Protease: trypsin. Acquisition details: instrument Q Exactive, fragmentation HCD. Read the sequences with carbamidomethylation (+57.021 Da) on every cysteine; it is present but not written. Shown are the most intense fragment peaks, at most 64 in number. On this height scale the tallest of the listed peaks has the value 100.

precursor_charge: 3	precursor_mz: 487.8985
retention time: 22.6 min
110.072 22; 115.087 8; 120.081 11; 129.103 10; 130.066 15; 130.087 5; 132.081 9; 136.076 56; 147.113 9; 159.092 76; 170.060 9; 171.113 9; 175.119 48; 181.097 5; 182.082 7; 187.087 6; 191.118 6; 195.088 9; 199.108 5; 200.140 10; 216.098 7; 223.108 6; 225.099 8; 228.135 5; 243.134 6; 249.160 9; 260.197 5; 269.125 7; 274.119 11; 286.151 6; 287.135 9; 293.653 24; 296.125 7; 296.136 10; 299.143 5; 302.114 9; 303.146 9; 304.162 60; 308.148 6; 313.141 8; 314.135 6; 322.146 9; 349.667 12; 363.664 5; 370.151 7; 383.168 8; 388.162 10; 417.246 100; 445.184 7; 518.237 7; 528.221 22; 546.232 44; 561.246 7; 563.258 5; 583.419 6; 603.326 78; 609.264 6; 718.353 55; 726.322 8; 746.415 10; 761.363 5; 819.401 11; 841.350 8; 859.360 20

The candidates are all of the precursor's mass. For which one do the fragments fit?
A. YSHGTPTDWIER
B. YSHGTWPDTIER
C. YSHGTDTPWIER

Candidate A. Matched b and y ions per candidate: 11 for A, 6 for B and 8 for C.

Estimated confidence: 0.99
Peak identities: 417.246 [y3+], 603.326 [y4+], 159.092 [Imm-W], 304.162 [y2+], 136.076 [Imm-Y], 718.353 [y5+], 175.119 [y1+], 546.232 [b5+], 293.653 [y4-NH3++], 110.072 [Imm-H], 528.221 [b5-H2O+], 859.360 [b8+], 819.401 [y6+], 274.119 [DW-CO internal], 388.162 [b3+], 296.136 [HGT internal], 195.088 [HG internal], 322.146 [b6++], 302.114 [DW internal], 287.135 [y2-NH3+], 171.113 [TP-CO internal], 383.168 [SHGT internal], 225.099 [SH internal], 313.141 [b6-H2O++], 841.350 [b8-H2O+], 726.322 [b7-H2O+], 445.184 [b4+], 518.237 [a5+], 296.125 [PTD-H2O internal], 370.151 [b3-H2O+], 314.135 [PTD internal], 223.108 [a2+], 286.151 [y2-H2O+], 243.134 [IE internal], 363.664 [b7-H2O++], 181.097 [TP-H2O internal], 199.108 [TP internal]